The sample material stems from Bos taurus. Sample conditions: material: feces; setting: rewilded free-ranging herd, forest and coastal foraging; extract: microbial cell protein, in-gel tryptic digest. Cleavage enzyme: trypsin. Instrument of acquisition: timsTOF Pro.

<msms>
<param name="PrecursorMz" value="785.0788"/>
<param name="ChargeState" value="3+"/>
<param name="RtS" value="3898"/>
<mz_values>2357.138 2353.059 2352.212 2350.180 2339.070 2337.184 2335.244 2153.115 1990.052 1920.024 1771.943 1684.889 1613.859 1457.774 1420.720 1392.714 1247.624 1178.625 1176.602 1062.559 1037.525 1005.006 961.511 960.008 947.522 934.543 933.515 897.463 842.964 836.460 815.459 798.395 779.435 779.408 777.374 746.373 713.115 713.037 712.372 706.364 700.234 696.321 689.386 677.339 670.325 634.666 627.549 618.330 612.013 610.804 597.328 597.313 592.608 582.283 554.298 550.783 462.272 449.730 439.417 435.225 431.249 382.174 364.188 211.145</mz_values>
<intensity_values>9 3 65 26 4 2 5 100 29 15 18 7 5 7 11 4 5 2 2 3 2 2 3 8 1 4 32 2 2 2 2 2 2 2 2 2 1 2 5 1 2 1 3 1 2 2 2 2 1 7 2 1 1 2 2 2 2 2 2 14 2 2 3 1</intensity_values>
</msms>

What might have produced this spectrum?
TVYAFSARPLAGGEPFNLSSLR
Assignment confidence: 0.99

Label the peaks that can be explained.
[(211.145, "int. PL"), (364.188, "b3"), (382.174, "int. YAF"), (435.225, "b4"), (462.272, "y4"), (554.298, "a5"), (582.283, "b5"), (689.386, "y6"), (779.408, "precursor-17^3+"), (836.460, "y7"), (842.964, "y16^2+"), (933.515, "y8"), (960.008, "y18^2+"), (1062.559, "y9"), (1176.602, "y11"), (1247.624, "y12"), (1420.720, "b14"), (1457.774, "y14"), (1613.859, "y15"), (1684.889, "y16"), (1771.943, "y17"), (1990.052, "y19"), (2153.115, "y20")]

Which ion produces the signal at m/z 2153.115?
You are looking at y20 at m/z 2153.115, which corresponds to the last 20 residues (YAFSARPLAGGEPFNLSSLR), charge 1+.

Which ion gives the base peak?
m/z 2153.115 corresponds to y20, i.e. the last 20 residues (YAFSARPLAGGEPFNLSSLR), charge 1+.

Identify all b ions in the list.
b3, b4, b5 and b14.

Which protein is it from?
Glutathione peroxidase 1 (GPX1, P00435), residues 18 to 39.